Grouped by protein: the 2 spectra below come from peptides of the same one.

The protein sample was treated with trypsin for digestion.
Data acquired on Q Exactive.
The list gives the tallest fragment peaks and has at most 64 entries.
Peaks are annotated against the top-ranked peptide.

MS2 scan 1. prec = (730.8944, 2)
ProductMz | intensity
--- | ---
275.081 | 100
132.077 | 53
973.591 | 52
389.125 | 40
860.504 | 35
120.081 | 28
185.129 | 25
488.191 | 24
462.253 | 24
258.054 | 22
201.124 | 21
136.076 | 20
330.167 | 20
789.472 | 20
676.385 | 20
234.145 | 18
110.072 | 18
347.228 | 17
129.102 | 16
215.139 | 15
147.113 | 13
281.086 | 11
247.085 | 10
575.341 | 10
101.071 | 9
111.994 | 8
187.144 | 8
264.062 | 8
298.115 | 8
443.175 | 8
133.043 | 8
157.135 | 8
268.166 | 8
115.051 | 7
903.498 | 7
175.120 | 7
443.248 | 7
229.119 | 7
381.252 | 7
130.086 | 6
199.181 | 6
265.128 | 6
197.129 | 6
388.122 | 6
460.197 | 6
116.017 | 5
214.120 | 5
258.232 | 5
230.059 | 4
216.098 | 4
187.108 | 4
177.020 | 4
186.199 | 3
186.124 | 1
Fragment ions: y1 +K = 147.113; y2 +S = 234.145; y3 +L = 347.228; y4 +D = 462.253; y5 +I = 575.341; y6 +T = 676.385; y7 +I = 789.472; y8 +A = 860.504; y9 +I = 973.591; b2 +NC(cam) = 275.081; b3 +N = 389.125; b4 +V = 488.191; y1-18 = 129.102; y1-17 = 130.086; b2-17 = 258.054; a2 = 247.085; a4 = 460.197; int IA-28 = 157.135; int IA = 185.129; int NV-28 = 186.124; int IT-28 = 187.144; int IT-18 = 197.129; int LS = 201.124; int NV = 214.120; int IT = 215.139; int ID = 229.119; int TID = 330.167; int ITID = 443.248; imm C(cam) = 133.043
Candidate peptides: {"NC(cam)NVIAITIDLSK": "confident, 99%"}

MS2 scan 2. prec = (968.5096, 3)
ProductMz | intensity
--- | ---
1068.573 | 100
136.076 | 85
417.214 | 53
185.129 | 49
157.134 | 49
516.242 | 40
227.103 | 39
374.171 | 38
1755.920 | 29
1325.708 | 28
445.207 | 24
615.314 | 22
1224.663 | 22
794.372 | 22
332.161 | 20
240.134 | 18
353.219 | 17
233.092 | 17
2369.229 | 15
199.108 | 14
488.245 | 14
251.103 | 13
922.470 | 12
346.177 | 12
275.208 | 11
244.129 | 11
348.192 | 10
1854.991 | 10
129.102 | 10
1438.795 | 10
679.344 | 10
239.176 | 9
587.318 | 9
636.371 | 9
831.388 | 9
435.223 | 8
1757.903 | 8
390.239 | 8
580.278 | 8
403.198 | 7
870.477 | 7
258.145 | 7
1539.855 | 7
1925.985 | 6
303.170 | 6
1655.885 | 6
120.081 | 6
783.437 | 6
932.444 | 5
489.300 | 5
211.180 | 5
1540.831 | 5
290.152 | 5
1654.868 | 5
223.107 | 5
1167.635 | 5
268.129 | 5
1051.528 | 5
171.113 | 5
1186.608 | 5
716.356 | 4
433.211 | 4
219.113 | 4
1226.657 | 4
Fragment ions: y2 +KK = 275.208; y3 +D = 390.239; y4 +V = 489.300; y5 +F = 636.371; y6 +F = 783.437; y7 +S = 870.477; y9 +PT = 1068.573; y10 +V = 1167.635; y11 +G = 1224.663; y12 +T = 1325.708; y13 +L = 1438.795; y14 +T = 1539.855; y15 +D = 1654.868; y16 +T = 1755.920; y17 +V = 1854.991; b2 +AL = 185.129; b3 +Y = 348.192; b4 +S = 435.223; y1-18 = 129.102; b4-18 = 417.214; a2 = 157.134; int AV = 171.113; int PT = 199.108; int FA = 219.113; int YS-28 = 223.107; int PE = 227.103; int YS-18 = 233.092; int TGV-18 = 240.134; int DK = 244.129; int YS = 251.103; int TGV = 258.145; int FAA = 290.152; int PEF = 374.171; int PTSF = 433.211; int PEFA = 445.207; int PEFAA = 516.242; int PTSFF = 580.278; int PEFAAV = 615.314; int PTSFFV = 679.344; imm F = 120.081; imm Y = 136.076; y15 iso1 = 1655.885
Candidate peptides: {"ALYSVPEFAAVTDTLTGVPTSFFVDKK": "confident, 99%"}

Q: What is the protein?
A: Thioredoxin (TPE_1980, S6A8U8, Treponema pedis).

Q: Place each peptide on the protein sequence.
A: NCNVIAITIDLSK (117-129), ALYSVPEFAAVTDTLTGVPTSFFVDKK (151-177).

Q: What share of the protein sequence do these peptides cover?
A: The coverage comes to 40 of 208 residues, or 19%.